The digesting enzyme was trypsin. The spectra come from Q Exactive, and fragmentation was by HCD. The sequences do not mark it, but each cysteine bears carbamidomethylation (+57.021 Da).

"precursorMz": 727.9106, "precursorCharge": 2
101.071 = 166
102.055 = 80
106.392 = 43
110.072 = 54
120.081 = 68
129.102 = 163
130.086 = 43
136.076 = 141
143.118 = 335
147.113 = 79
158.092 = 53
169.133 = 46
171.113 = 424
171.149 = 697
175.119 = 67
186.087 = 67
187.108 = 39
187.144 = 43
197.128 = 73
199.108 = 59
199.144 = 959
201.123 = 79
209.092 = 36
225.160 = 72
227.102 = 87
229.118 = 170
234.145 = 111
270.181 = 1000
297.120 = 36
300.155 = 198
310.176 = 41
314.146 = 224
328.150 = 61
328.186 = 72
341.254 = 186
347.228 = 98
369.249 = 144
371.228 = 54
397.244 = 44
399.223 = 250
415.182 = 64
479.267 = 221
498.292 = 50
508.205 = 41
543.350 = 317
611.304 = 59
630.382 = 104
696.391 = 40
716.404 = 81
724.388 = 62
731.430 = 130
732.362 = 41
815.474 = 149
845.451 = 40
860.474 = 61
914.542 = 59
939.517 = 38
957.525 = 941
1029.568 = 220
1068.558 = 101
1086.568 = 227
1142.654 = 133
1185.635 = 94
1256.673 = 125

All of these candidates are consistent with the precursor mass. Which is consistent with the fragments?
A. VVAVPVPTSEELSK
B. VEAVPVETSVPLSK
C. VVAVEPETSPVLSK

C
Number of matched b and y ions: 9 for A, 11 for B and 17 for C.

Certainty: high, 99%
Peak assignments: 270.18 b3, 199.14 b2, 957.53 y9, 171.15 a2, 171.11 int. VA, 143.12 int. VA-CO, 543.35 y5, 399.22 int. VAVE, 1086.57 y10, 479.27 y9²⁺, 300.16 int. AVE, 341.25 a4, 229.12 int. VE, 129.10 y1-H2O, 369.25 b4, 731.43 y7, 1256.67 y12, 234.15 y2, 630.38 y6, 1068.56 y10-H2O, 347.23 y3, 1185.64 y11, 227.10 int. EP, 102.06 E immonium, 201.12 int. LS, 147.11 y1, 197.13 int. PV, 415.18 int. PETS, 724.39 b7, 328.15 int. PET, 860.47 y8, 611.30 int. PETSPV, 199.11 int. EP-CO, 498.29 b5, 169.13 int. PV-CO, 397.24 int. SPVL, 130.09 y1-NH3, 696.39 a7, 939.52 y9-H2O, 209.09 int. EP-H2O